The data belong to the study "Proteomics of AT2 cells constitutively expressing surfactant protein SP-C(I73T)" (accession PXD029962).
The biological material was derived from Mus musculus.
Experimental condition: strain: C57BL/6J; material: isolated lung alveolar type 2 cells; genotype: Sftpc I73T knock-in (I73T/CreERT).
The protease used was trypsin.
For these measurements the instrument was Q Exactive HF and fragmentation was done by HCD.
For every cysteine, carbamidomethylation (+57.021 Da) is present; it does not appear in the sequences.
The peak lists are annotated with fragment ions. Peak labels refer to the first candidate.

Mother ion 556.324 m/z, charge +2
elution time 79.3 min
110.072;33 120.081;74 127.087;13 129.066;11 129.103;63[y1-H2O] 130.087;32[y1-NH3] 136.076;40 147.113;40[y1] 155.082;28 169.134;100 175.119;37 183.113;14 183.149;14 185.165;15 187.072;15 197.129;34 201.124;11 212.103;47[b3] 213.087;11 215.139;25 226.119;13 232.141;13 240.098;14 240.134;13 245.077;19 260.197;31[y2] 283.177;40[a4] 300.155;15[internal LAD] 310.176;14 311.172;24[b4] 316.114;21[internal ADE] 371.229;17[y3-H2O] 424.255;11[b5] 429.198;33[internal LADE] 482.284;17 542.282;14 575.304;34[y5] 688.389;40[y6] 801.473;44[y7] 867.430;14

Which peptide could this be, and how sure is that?
- GGPVILADEIK | 0.99

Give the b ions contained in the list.
b3, b4 and b5.

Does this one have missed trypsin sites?
Missed sites: 0.

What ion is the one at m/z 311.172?
At m/z 311.172 the ion is b4, which denotes the first 4 residues (GGPV), charge 1+.